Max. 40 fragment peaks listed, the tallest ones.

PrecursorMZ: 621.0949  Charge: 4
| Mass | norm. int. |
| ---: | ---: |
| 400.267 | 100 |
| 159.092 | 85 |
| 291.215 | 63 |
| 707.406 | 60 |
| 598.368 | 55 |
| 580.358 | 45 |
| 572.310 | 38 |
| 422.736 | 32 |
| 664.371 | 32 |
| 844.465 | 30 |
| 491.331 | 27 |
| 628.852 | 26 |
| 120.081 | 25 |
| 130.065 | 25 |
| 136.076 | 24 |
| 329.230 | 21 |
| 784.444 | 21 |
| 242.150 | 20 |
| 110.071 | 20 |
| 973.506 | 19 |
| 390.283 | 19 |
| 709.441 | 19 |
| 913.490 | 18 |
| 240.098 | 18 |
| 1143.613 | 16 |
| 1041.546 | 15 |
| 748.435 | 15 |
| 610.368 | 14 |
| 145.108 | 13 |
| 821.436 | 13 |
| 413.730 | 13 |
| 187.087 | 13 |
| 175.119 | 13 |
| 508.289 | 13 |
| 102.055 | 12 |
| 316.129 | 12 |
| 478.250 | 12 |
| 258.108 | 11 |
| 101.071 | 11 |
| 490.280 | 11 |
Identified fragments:
* 400.267 = b3+
* 159.092 = immonium W
* 291.215 = y1+
* 707.406 = y5+
* 598.368 = b5+
* 580.358 = b5-H2O+
* 572.310 = y9++
* 422.736 = y6++
* 664.371 = y11++
* 844.465 = y6+
* 491.331 = y3+
* 628.852 = y10++
* 329.230 = b2+
* 784.444 = b6+
* 242.150 = internal QL
* 110.071 = immonium H
* 973.506 = y7+
* 390.283 = y2+
* 913.490 = b7+
* 240.098 = internal EQ-H2O
* 1143.613 = y9+
* 1041.546 = b8+
* 145.108 = whole tag
* 413.730 = y6-H2O++
* 102.055 = immonium E
* 316.129 = internal WE
* 478.250 = y7-H2O++
* 258.108 = internal EQ
* 101.071 = immonium Q
Potential peptides:
1) [iTRAQ4plex]-ALAPTWEQLALGLEHSETVK[iTRAQ4plex]	99%
Mods: an iTRAQ 4-plex tag on the N-terminus and an iTRAQ 4-plex tag on K20; Formula: C107[13C]6H181N27[15N]2O33; Monoisotopic mass: 2480.3519 Da; Intensity explained: 82%; Cleavages seen: 15 of 19; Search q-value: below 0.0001; Organism: Mus musculus; Measured neutral mass: 2480.350 Da; Residues whose order the peaks leave open: A1-L2, P4-T5, G12-L13, S16-E17

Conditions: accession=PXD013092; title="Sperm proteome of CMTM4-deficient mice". Source organism: Mus musculus. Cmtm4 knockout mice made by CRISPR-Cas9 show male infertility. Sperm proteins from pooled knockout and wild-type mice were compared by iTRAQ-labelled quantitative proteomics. Experimental condition: material: sperm; itraq mix: Cmtm4 knockout and wild type. The protease used was trypsin. Measurements were performed with Q Exactive as the instrument.